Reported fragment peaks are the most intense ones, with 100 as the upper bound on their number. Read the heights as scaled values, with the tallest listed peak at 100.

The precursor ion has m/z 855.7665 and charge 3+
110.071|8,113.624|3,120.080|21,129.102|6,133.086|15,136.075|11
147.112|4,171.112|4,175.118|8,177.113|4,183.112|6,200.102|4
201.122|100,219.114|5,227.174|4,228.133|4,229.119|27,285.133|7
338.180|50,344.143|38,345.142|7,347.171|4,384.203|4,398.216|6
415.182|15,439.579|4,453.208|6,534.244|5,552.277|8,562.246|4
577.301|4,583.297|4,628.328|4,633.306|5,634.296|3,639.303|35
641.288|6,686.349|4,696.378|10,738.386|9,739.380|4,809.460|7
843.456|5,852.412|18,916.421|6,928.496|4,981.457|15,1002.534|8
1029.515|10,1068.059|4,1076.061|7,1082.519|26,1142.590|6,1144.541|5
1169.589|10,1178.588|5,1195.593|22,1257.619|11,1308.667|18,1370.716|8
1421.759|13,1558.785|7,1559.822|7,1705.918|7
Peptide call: DIDAFAQVFHLILTENVSVDYR
ID confidence: 0.99
Modifications: none
Elemental formula: C117H177N29O36
Calculated monoisotopic mass: 2564.2911 Da
Precursor error: -5.2 ppm
Share of listed intensity explained: 77%
Backbone bonds with an ion: 17 of 21
Peak identities: 175.118: y1 | 338.180: y2 | 453.208: y3 | 552.277: y4 | 639.303: y5 | 738.386: y6 | 852.412: y7 | 981.457: y8 | 1082.519: y9 | 1195.593: y10 | 1308.667: y11 | 1421.759: y12 | 1705.918: y14 | 1002.534: y17^2 | 1076.061: y18^2 | 229.119: b2 | 344.143: b3 | 415.182: b4 | 562.246: b5 | 1144.541: b10 | 1257.619: b11 | 1370.716: b12 | 1178.588: y10-17 | 201.122: a2 | 200.102: internal AQ | 219.114: internal AF | 227.174: internal LI | 228.133: internal QV | 285.133: internal FH | 345.142: internal TEN | 347.171: internal FAQ | 384.203: internal VFH | 398.216: internal FHL | 110.071: immonium H | 120.080: immonium F | 136.075: immonium Y

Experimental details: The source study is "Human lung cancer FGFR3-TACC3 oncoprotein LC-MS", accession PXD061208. Taxonomy: Homo sapiens. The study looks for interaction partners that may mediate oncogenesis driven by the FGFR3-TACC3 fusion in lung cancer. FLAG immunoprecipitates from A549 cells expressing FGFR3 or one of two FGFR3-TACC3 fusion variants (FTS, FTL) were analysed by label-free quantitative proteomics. The proteins underwent trypsin digestion. MS instrument: Orbitrap Exploris 480 | fragmentation: HCD.